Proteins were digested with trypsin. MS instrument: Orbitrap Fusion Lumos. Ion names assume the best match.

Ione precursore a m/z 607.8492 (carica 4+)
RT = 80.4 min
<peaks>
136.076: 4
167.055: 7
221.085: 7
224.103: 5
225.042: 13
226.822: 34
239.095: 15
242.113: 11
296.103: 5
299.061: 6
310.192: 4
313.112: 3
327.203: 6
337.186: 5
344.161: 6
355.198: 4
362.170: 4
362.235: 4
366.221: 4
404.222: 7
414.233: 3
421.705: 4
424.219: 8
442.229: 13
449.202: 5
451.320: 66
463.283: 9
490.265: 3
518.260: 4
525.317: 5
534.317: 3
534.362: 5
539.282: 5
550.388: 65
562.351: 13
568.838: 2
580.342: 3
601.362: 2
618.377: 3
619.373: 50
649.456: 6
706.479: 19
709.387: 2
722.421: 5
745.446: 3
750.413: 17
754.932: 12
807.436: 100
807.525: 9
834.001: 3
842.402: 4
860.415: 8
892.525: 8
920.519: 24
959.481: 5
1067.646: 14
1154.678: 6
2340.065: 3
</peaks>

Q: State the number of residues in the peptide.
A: Peptide length = 19 residues.

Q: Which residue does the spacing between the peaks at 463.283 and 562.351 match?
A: The two peaks differ by 99.068; this matches valine (V), residue mass 99.068.

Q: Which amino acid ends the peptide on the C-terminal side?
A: Lysine (K)

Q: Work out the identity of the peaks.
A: y1+ (451.320); y2+ (550.388); y3+ (649.456); y4+ (706.479); y5+ (807.525); y7+ (1067.646); y8+ (1154.678); y12++ (754.932); b1+ (362.235); b2+ (463.283); b3+ (562.351); b4+ (619.373); b5+ (750.413); b6+ (807.436); b7+ (920.519); y7-H2O++ (525.317); y8-H2O++ (568.838); b4-H2O+ (601.362); a3+ (534.362); a5+ (722.421); a7+ (892.525); internal PGS-H2O (224.103); internal PGS (242.113); internal PYT-H2O (344.161); internal IPGS (355.198); internal PYT (362.170); internal PGSIS (442.229); internal SPYT (449.202); internal PYTGV (518.260); internal PGSISP (539.282); imm(Y) (136.076)

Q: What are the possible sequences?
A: (tmtpro)-GTVGMGIPGSISPYTGVVK(tmtpro) - high

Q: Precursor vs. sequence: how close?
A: The calculated m/z comes out at 607.8496, for an error of -0.6 ppm.

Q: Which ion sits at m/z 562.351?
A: m/z 562.351 = b3+; the first 3 residues (GTV), charge 1+.